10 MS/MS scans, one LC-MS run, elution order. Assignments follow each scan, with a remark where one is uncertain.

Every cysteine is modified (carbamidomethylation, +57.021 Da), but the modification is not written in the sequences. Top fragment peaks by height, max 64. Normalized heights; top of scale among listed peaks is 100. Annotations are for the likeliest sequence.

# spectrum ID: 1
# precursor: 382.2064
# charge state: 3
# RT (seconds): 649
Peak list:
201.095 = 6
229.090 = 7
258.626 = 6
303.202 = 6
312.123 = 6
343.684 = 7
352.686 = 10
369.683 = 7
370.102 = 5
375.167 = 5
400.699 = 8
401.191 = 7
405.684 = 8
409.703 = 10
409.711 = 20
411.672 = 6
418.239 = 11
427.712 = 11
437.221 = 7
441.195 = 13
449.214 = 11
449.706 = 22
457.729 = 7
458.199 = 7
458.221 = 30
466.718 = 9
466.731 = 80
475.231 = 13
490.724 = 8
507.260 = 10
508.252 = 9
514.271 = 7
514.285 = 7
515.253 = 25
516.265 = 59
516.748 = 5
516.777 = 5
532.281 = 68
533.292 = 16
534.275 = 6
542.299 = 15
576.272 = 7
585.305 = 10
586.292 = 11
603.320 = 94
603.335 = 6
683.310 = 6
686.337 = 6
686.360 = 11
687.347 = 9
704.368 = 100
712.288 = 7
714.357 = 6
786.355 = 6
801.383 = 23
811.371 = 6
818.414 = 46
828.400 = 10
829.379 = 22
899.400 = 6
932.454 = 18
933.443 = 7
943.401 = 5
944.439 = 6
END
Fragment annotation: 343.684 y6-H2O^2, 352.686 y6^2, 400.699 y7-H2O^2, 401.191 y7-NH3^2, 409.711 y7^2, 457.729 y8-H2O^2, 458.221 y8-NH3^2, 466.731 y8^2, 514.271 y9-H2O^2, 576.272 y5, 686.360 y6-H2O, 687.347 y6-NH3, 704.368 y6, 801.383 y7-NH3, 818.414 y7, 932.454 y8
Shortlist:
  VINNKGWGEK: low, 45%
  none of these: low, 55%

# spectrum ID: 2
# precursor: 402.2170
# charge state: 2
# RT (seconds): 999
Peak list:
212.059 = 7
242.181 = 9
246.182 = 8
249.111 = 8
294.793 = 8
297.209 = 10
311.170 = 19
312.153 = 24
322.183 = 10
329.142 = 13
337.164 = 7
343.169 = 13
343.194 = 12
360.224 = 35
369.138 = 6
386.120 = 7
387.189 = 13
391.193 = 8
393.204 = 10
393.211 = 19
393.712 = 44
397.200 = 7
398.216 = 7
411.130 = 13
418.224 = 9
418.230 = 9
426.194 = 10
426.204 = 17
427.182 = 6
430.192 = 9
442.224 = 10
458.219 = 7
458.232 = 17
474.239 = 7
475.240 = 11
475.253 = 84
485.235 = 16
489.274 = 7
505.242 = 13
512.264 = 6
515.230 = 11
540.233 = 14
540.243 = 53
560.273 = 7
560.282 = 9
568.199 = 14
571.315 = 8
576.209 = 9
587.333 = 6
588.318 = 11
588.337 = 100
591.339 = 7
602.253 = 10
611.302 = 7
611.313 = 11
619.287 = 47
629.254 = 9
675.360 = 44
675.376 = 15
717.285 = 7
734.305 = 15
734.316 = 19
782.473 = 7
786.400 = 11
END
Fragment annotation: no ion series assigned
Shortlist: not identified

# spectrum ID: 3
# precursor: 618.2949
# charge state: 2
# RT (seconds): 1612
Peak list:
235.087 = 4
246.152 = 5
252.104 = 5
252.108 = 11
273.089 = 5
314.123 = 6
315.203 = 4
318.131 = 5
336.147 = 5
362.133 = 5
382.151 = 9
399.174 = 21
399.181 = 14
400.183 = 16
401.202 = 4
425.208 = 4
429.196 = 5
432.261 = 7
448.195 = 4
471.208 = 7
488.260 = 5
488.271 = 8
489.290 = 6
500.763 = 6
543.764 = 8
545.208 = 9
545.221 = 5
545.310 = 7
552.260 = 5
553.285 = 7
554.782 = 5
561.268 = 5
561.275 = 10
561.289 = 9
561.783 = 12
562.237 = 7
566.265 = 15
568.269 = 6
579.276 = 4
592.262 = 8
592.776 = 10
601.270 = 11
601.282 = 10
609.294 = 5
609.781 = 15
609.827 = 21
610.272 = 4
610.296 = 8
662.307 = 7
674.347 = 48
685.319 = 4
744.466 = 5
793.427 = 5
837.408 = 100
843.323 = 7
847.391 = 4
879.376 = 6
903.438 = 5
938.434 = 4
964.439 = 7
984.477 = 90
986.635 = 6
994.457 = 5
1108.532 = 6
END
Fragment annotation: 235.087 b2-NH3, 246.152 y2, 252.108 b2, 382.151 b3-NH3, 399.174 b3, 429.196 internal GEEI, 448.195 internal HFY, 545.208 b4-NH3, 552.260 y9-H2O^2, 561.275 y9^2, 562.237 b4, 609.294 prec-H2O^2, 609.781 prec-NH3^2, 674.347 y6, 837.408 y7, 984.477 y8
Shortlist:
  NHFYGEEIAR: very high, 99%
Mods: none; Molecular formula: C55H78N16O17; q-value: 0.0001; Order not shown by the fragments: G5-I8, A9-R10

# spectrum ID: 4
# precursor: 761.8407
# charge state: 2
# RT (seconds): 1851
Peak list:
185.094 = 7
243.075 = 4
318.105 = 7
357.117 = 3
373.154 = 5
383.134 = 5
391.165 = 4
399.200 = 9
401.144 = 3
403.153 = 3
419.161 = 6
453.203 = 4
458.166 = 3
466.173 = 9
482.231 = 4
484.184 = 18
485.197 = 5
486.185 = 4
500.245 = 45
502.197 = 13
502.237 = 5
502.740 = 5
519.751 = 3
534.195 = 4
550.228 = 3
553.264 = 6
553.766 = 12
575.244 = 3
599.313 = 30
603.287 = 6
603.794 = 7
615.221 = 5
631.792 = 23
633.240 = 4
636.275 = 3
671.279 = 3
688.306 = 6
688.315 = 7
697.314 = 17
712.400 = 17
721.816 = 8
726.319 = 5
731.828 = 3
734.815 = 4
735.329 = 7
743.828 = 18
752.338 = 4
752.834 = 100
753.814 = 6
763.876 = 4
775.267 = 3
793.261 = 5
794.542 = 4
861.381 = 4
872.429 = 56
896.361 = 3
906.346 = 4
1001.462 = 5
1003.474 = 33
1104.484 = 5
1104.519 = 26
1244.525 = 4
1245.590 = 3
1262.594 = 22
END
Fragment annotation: 243.075 b2-H2O, 391.165 a4, 399.200 y3, 401.144 b4-H2O, 419.161 b4, 482.231 y4-H2O, 500.245 y4, 502.197 b5-H2O, 502.237 y8^2, 502.740 y8^2 M+1, 599.313 y5, 603.287 y10^2, 603.794 y10^2 M+1, 631.792 y11^2, 633.240 b6-H2O, 688.315 y12-H2O^2, 697.314 y12^2, 712.400 y6, 752.834 prec-H2O^2, 793.261 b7-H2O, 872.429 y7, 906.346 b8-H2O, 1003.474 y8, 1104.519 y9, 1262.594 y11
Shortlist:
  EMGTTMCIVTHDK: very high, 99%
Mods: only the fixed ones; Molecular formula: C61H103N17O22S3; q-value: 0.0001; Order not shown by the fragments: H11-K13

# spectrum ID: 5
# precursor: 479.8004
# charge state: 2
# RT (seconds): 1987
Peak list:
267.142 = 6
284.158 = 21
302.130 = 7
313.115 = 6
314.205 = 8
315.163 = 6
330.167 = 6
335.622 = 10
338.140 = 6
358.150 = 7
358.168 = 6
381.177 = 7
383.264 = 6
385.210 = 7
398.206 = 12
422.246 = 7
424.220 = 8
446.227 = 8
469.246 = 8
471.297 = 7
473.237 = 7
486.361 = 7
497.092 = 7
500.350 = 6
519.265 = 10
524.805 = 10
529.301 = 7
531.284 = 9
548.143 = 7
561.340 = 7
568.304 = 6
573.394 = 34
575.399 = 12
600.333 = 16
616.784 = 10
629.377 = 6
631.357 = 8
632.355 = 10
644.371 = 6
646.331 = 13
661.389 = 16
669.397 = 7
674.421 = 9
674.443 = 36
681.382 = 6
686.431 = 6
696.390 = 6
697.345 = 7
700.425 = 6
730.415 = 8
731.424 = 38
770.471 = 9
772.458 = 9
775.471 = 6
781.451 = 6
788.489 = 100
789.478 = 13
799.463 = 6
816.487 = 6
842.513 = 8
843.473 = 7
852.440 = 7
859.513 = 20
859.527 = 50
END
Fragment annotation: 267.142 b3-H2O, 314.205 internal SII, 473.237 b5, 486.361 y4, 568.304 b6-H2O, 573.394 y5, 674.443 y6, 681.382 b7-H2O, 770.471 y7-H2O, 788.489 y7, 842.513 y8-NH3, 859.527 y8
Shortlist:
  VANTSIILK: very high, 99%
Mods: none; Molecular formula: C43H79N11O13; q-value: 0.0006; Order not shown by the fragments: I6-K9

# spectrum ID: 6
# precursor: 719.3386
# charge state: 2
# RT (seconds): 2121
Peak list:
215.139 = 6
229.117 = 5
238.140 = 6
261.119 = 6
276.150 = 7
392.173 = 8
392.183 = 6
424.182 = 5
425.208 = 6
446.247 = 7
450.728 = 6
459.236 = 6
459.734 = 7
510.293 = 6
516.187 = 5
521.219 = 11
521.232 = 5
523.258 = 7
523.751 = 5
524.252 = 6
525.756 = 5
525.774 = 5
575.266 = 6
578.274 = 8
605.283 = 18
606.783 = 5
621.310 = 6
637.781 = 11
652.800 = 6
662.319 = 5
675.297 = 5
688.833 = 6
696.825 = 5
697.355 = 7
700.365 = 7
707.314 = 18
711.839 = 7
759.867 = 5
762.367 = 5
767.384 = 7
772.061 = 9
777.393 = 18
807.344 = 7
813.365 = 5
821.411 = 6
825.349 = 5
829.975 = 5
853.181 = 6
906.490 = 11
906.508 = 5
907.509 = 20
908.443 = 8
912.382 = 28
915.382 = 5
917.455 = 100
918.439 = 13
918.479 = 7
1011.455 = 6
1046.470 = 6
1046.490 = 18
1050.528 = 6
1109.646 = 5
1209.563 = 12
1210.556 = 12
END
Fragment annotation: 229.117 b2, 392.183 b3, 459.236 y7^2, 521.219 b4, 523.751 y8^2, 524.252 y8^2 M+1, 578.274 y4, 605.283 y9^2, 707.314 y5, 917.455 y7, 1046.490 y8, 1209.563 y9
Shortlist:
  VEYEPIEMYHK: very high, 99%
Mods: none; Molecular formula: C66H96N14O20S; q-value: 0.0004; Order not shown by the fragments: V1-E2, P5-I6, M8-K11

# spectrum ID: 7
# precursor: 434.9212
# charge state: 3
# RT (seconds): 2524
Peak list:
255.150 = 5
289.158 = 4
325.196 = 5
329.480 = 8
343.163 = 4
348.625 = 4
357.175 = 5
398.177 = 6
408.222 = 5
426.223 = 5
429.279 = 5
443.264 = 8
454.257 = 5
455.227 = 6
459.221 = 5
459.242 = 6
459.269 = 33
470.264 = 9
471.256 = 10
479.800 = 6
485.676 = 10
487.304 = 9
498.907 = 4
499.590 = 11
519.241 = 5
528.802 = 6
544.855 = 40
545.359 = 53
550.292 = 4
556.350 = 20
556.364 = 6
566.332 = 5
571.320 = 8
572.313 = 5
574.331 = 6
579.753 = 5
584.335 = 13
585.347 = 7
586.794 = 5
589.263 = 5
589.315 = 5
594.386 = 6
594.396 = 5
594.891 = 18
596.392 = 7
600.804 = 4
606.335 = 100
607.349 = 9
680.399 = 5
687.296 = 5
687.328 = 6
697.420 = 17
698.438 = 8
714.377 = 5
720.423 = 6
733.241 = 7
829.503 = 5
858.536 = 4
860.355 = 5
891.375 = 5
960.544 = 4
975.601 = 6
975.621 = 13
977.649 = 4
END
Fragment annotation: 289.158 y2, 357.175 internal NEL, 459.269 y4, 471.256 b4, 566.332 b5-H2O, 584.335 b5, 589.315 y5-NH3, 606.335 y5, 680.399 b6-NH3, 697.420 b6
Shortlist:
  KVNELIFGINR: very high, 99%
Mods: none; Molecular formula: C59H99N17O16; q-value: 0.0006; Order not shown by the fragments: K1-E4, G8-I9, N10-R11

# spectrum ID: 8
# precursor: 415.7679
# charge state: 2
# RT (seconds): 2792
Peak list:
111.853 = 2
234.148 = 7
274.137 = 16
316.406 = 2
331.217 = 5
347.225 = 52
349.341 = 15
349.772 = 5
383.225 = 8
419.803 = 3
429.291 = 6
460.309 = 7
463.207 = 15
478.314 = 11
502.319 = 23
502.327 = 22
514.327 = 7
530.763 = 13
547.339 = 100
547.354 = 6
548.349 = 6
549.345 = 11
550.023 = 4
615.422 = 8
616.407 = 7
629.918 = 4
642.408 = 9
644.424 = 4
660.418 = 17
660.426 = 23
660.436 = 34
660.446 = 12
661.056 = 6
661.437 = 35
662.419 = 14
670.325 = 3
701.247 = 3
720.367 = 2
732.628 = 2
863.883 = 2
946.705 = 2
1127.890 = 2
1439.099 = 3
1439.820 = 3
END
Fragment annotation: 234.148 y2, 347.225 y3, 460.309 y4, 547.339 y5, 642.408 y6-H2O, 660.426 y6
Shortlist:
  GLISILSK: moderate, 80%
  none of these: very low, 20%

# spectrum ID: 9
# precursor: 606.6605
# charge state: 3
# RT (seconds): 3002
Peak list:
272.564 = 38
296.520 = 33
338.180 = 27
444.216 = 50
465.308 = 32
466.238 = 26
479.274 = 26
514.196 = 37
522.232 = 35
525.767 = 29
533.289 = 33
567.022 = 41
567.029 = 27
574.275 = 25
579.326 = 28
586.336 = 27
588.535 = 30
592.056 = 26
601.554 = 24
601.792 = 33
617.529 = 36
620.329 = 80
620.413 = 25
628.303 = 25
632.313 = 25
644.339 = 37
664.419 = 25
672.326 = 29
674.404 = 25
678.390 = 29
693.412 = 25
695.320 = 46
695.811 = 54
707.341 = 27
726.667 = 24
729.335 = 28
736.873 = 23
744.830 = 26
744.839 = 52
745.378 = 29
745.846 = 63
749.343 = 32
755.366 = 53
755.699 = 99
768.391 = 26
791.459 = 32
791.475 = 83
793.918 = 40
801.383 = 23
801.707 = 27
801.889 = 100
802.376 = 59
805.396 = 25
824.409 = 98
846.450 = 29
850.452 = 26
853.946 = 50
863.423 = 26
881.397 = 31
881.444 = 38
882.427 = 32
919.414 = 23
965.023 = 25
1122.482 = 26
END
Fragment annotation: no ion series assigned
Shortlist: unassigned
Some peaks fit a peptide that may have been co-isolated: IGAIHSIVFGGFSAESVK/3 at m/z 606.99, with 533.289 y5, 579.326 b6, 620.329 y6, 791.475 b8, 824.409 y8

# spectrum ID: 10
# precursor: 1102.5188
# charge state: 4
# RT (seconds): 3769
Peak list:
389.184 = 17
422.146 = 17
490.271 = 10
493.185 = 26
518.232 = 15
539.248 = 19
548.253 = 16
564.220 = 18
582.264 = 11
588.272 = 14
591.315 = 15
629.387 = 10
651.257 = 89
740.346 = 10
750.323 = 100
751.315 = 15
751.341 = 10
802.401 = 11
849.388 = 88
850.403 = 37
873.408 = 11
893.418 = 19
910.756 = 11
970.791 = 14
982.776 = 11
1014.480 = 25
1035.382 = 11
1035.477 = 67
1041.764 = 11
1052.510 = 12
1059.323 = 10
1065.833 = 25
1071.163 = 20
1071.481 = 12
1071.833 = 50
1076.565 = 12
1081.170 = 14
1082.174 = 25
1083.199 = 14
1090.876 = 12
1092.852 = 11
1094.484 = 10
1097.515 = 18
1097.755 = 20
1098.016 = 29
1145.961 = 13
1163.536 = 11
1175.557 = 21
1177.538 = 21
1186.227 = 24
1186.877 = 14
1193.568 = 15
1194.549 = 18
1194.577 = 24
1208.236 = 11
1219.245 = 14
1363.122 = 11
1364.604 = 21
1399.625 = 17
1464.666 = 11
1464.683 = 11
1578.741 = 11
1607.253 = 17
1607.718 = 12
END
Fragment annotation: no ion series assigned
Shortlist: no confident match

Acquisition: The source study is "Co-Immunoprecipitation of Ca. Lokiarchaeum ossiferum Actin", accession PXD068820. The analysed material came from Candidatus Lokiarchaeum ossiferum. Digestion enzyme: trypsin. The peptides were measured on timsTOF HT.